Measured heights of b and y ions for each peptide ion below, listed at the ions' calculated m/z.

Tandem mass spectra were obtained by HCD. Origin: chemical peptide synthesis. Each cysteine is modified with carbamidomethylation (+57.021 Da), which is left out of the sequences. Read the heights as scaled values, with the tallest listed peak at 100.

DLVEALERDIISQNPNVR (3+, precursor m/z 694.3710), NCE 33
175.119(9) <y1>
229.118(65) <b2>
274.187(2) <y2>
328.187(14) <b3>
457.229(4) <b4>
485.283(35) <y4>
521.264(2) <b9 2+>
528.266(4) <b5>
599.326(27) <y5>
656.360(9) <y11 2+>
720.881(10) <y12 2+>
727.385(13) <y6>
777.423(22) <y13 2+>
812.942(48) <y14 2+>
814.417(53) <y7>
877.463(100) <y15 2+>
926.494(6) <b8>
926.997(57) <y16 2+>
927.501(69) <y8>
1040.585(4) <y9>
1041.521(26) <b9>
1154.605(18) <b10>
1155.612(13) <y10>
1267.689(7) <b11>

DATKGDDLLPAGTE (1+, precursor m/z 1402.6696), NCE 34
148.060(3) <y1>
187.071(5) <b2>
249.108(2) <y2>
288.119(12) <b3>
306.130(5) <y3>
377.167(3) <y4>
473.235(15) <b5>
474.219(100) <y5>
587.304(29) <y6>
588.262(45) <b6>
703.289(54) <b7>
815.415(2) <y8>
816.373(54) <b8>
929.457(78) <b9>
1026.510(4) <b10>
1097.547(10) <b11>
1115.558(4) <y11>
1154.569(3) <b12>
1216.606(2) <y12>
1255.616(3) <b13>

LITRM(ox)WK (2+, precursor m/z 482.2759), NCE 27
147.113(33) <y1>
227.175(31) <b2>
333.192(9) <y2>
369.192(17) <y5 2+>
409.223(2) <b6 2+>
425.734(30) <y6 2+>
480.228(2) <y3>
484.324(6) <b4>
631.360(13) <b5>
636.329(8) <y4>
737.376(100) <y5>
817.439(27) <b6>
850.460(17) <y6>

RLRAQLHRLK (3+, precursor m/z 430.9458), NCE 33
147.113(67) <y1>
213.650(40) <b3 2+>
260.197(30) <y2>
277.182(22) <y4 2+>
313.198(18) <b5 2+>
333.724(15) <y5 2+>
416.298(22) <y3>
438.270(65) <b7 2+>
497.331(30) <b4>
553.357(100) <y4>
567.865(38) <y9 2+>
666.441(48) <y5>
865.537(18) <y7>

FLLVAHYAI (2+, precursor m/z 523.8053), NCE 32
132.102(18) <y1>
203.139(5) <y2>
261.160(100) <b2>
366.202(7) <y3>
374.244(15) <b3>
503.261(37) <y4>
574.298(36) <y5>
673.367(37) <y6>
681.408(6) <b6>
786.451(91) <y7>
844.472(9) <b7>
899.535(13) <y8>
915.509(6) <b8>

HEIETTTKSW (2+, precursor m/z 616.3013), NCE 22
205.097(10) <y1>
267.109(84) <b2>
292.129(64) <y2>
362.187(9) <y6 2+>
380.193(24) <b3>
420.224(16) <y3>
470.740(16) <b8 2+>
509.235(17) <b4>
514.256(100) <b9 2+>
521.272(9) <y4>
610.283(11) <b5>
622.320(6) <y5>
711.331(17) <b6>
723.367(16) <y6>
812.378(43) <b7>
852.410(24) <y7>
940.473(64) <b8>
965.494(83) <y8>
1027.505(5) <b9>
1094.536(33) <y9>

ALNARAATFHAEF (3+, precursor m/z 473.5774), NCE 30
166.086(10) <y1>
185.128(23) <b2>
295.129(2) <y2>
299.171(1) <b3>
366.166(2) <y3>
503.225(9) <y4>
525.262(2) <y9 2+>
527.283(14) <b10 2+>
560.780(14) <y10 2+>
562.802(3) <b11 2+>
597.347(2) <b6>
617.802(100) <y11 2+>
627.323(3) <b12 2+>
650.293(2) <y5>
668.384(1) <b7>
674.344(21) <y12 2+>
751.341(3) <y6>
893.415(1) <y8>
916.500(5) <b9>

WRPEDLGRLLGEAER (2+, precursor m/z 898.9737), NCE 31
175.119(100) <y1>
343.188(47) <b2>
375.199(27) <y3>
557.322(7) <y10 2+>
569.283(40) <b4>
684.310(93) <b5>
711.878(13) <b12 2+>
727.884(13) <y13 2+>
747.397(7) <b13 2+>
811.918(60) <b14 2+>
1113.637(47) <y10>
1228.664(13) <y11>
1422.749(7) <b12>
1454.760(20) <y13>
1622.828(27) <b14>

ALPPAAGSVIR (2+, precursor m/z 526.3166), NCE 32
175.119(2) <y1>
185.128(2) <b2>
385.730(31) <y8 2+>
434.256(100) <y9 2+>
531.325(3) <y5>
602.362(6) <y6>
673.399(9) <y7>
770.452(23) <y8>
867.505(8) <y9>

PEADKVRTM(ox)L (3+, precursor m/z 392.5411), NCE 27
132.102(34) <y1>
227.103(58) <b2>
271.134(3) <b5 2+>
279.137(5) <y2>
298.140(18) <b3>
318.181(65) <y5 2+>
320.669(6) <b6 2+>
380.185(5) <y3>
382.228(23) <y6 2+>
398.719(15) <b7 2+>
413.167(44) <b4>
439.742(15) <y7 2+>
449.243(16) <b8 2+>
475.260(56) <y8 2+>
522.761(82) <b9 2+>
536.286(50) <y4>
539.782(100) <y9 2+>
541.262(18) <b5>
635.354(45) <y5>
763.449(5) <y6>
878.476(6) <y7>

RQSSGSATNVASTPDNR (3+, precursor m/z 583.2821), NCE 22
251.124(4) <y4 2+>
289.162(5) <y2>
301.648(3) <y5 2+>
337.664(2) <b7 2+>
380.683(2) <y7 2+>
388.188(5) <b8 2+>
430.217(3) <y8 2+>
445.210(28) <b9 2+>
487.239(3) <y9 2+>
494.744(100) <b10 2+>
501.242(41) <y4>
530.263(37) <b11 2+>
537.762(2) <y10 2+>
573.779(8) <b12 2+>
602.289(16) <y5>
603.284(5) <b6>
624.302(2) <b13 2+>
674.322(9) <b7>
689.321(61) <y6>
760.358(69) <y7>
775.369(8) <b8>
859.427(5) <y8>
889.412(29) <b9>
973.470(2) <y9>
988.481(6) <b10>
1059.518(2) <b11>

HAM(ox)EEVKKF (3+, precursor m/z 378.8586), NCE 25
166.086(56) <y1>
209.103(40) <b2>
261.176(100) <y4 2+>
294.181(52) <y2>
356.139(40) <b3>
422.276(68) <y3>
485.181(76) <b4>
485.245(44) <b8 2+>
499.255(44) <y8 2+>
521.345(40) <y4>
614.224(56) <b5>
713.292(28) <b6>
841.387(12) <b7>

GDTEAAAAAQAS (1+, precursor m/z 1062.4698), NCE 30
474.183(32) <b5>
545.220(57) <b6>
616.257(95) <b7>
687.294(100) <b8>
758.332(68) <b9>
886.390(25) <b10>
957.427(21) <b11>

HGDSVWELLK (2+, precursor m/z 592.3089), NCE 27
147.113(82) <y1>
195.088(70) <b2>
260.197(68) <y2>
310.115(30) <b3>
341.651(9) <b6 2+>
373.281(42) <y3>
397.147(8) <b4>
406.172(41) <b7 2+>
462.714(24) <b8 2+>
496.215(28) <b5>
502.324(16) <y4>
519.256(3) <b9 2+>
682.294(27) <b6>
688.403(21) <y5>
787.471(3) <y6>
811.337(99) <b7>
874.503(22) <y7>
924.421(92) <b8>
989.530(35) <y8>
1037.505(46) <b9>
1046.552(100) <y9>